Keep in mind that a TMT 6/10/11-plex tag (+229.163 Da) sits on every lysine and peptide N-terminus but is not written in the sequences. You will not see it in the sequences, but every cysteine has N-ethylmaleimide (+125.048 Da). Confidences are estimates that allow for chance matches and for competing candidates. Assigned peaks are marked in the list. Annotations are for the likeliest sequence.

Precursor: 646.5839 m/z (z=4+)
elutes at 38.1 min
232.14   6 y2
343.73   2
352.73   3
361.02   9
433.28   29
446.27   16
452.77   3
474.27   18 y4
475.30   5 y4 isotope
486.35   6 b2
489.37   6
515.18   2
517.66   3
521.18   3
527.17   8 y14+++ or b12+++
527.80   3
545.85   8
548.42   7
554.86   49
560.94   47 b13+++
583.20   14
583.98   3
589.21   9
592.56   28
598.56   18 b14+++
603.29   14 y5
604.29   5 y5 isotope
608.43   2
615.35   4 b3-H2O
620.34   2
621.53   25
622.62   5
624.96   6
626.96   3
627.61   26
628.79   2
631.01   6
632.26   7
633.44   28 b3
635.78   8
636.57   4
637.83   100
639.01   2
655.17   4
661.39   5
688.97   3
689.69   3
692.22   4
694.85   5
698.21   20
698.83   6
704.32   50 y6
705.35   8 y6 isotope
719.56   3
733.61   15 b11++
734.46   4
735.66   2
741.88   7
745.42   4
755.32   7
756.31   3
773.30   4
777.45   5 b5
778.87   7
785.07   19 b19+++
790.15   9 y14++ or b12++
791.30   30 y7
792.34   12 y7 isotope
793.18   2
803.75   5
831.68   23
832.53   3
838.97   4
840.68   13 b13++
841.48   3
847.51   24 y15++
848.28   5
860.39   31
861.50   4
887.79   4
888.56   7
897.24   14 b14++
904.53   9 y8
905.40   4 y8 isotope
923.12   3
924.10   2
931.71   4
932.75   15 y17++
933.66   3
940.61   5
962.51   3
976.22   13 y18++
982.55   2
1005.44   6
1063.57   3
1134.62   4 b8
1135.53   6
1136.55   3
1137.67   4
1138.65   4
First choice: QQFSGIDEHGHLTISTELEGR
Match probability: 99%
Elemental formula: C108[13C]4H176N31[15N]O38 | Share of listed intensity explained: 39% | Bonds covered: 13 of 20 | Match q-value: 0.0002 | Protein: Nidogen-1 (Nid1, P10493) | Protein's organism: Mus musculus | Precursor neutral mass: 2582.306 Da | Residues the ladder does not order: Q1-Q2, D7-E8, H9-H11, L12-T13, L18-E19, G20-R21

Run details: Origin (species): Mus musculus. Digested with trypsin. Instrument = LTQ Orbitrap Velos; fragmentation = CID. MS2 resolution: low (0.5 m/z tolerance).